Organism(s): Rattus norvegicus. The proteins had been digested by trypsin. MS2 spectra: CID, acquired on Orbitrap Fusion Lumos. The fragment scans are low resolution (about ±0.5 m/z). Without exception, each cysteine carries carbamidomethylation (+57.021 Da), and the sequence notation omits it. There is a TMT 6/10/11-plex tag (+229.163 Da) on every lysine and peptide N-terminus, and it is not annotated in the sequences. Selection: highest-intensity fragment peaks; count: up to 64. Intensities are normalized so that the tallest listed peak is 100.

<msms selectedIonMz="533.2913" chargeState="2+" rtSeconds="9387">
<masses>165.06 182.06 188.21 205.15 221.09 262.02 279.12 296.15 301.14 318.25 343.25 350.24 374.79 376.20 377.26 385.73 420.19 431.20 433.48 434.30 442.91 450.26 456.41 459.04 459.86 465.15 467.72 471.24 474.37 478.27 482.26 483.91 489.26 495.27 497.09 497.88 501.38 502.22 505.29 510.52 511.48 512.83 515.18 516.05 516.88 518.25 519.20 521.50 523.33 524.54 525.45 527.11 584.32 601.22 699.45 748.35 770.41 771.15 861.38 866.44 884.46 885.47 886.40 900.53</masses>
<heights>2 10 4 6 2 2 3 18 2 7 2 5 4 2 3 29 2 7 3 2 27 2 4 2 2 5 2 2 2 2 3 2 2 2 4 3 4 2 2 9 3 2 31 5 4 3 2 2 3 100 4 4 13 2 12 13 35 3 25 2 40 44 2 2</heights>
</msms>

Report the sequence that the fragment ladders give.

The precursor appears at m/z 533.2913 with charge 2+; its neutral mass is 1064.568 Da.

y ladder from the C-terminus, baseline water + proton = 19.018:
y1 182.06: +163.04 = Y
y2 296.15: +114.09 = N
y? 482.26: +186.11 = possibly W, or A + D, or E + G, or S + V
Delta mass, final y ion to intact peptide (MH+): 583.32 = an open gap

Series: b; read from: N-terminus; start: a proton (1.007):
b2 456.41: +455.40 = possibly E + P, or L/I + L/I, after taking off the terminal +229.16
b3 584.32: +127.91 = Q
b4 699.45: +115.13 = D
b5 770.41: +70.96 = A
b6 884.46: +114.05 = N
From the last b ion to the whole peptide (MH+ - H2O): 163.10 = Y

What the steps support is [455.40 Da]QDANY; they leave the rest open.

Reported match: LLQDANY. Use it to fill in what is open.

455.40 = [+229.1629]-LL (calculated 455.331)
Its calculated mass is 1064.571 Da, and the precursor gives 1064.568.

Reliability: 0.99
What each peak is: {"182.06": "y1", "279.12": "y2-17", "296.15": "y2", "456.41": "b2", "465.15": "y4-17", "482.26": "y4", "524.54": "p-18(2+)", "584.32": "b3", "699.45": "b4", "770.41": "b5", "884.46": "b6"}